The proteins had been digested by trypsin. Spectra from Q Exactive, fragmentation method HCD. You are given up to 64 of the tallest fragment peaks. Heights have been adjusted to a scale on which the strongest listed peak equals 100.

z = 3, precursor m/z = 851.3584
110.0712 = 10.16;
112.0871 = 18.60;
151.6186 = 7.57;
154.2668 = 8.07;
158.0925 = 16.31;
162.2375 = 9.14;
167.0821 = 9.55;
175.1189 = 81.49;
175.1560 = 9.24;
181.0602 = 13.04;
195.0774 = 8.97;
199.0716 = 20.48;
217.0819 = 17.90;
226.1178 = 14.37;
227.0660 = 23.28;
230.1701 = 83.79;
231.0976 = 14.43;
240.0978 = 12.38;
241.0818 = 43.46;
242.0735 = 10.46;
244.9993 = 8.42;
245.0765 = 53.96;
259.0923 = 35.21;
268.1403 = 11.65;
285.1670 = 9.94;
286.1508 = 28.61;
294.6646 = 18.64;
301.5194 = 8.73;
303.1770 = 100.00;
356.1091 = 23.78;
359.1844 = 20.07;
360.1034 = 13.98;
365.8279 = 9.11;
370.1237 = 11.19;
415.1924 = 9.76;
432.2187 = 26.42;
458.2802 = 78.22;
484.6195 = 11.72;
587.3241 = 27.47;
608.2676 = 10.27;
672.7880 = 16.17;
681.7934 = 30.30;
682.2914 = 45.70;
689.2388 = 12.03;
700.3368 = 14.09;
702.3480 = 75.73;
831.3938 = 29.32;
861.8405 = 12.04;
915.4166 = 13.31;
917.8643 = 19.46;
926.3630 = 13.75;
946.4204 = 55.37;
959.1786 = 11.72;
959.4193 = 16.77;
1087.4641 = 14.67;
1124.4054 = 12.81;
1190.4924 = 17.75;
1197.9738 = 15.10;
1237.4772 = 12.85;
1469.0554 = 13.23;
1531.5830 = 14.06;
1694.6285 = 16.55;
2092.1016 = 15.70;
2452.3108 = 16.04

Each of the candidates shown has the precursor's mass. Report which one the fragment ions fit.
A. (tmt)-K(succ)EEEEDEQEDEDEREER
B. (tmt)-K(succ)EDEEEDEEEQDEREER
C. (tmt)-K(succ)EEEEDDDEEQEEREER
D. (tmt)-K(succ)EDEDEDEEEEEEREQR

D, which is (tmt)-K(succ)EDEDEDEEEEEEREQR. Matched b and y fragment ions: 4 for A, 6 for B, 4 for C and 12 for D.

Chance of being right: 0.90
Identified fragments:
112.0871  imm(R-NH3)
158.0925  y1-NH3
175.1189  y1
217.0819  internal-ED-CO
227.0660  internal-ED-H2O
230.1701  whole tag
231.0976  internal-EE-CO
241.0818  internal-EE-H2O
245.0765  internal-ED
259.0923  internal-EE
285.1670  y2-H2O
286.1508  y2-NH3
294.6646  y4²⁺
303.1770  y2
359.1844  y5²⁺
360.1034  internal-DED
415.1924  y3-NH3
432.2187  y3
458.2802  b1
587.3241  b2
608.2676  y9-H2O²⁺
672.7880  y10-H2O²⁺
681.7934  y10²⁺
682.2914  y10²⁺ iso1
700.3368  y5-NH3
702.3480  b3
831.3938  b4
946.4204  b5
1087.4641  y8-NH3
1190.4924  b7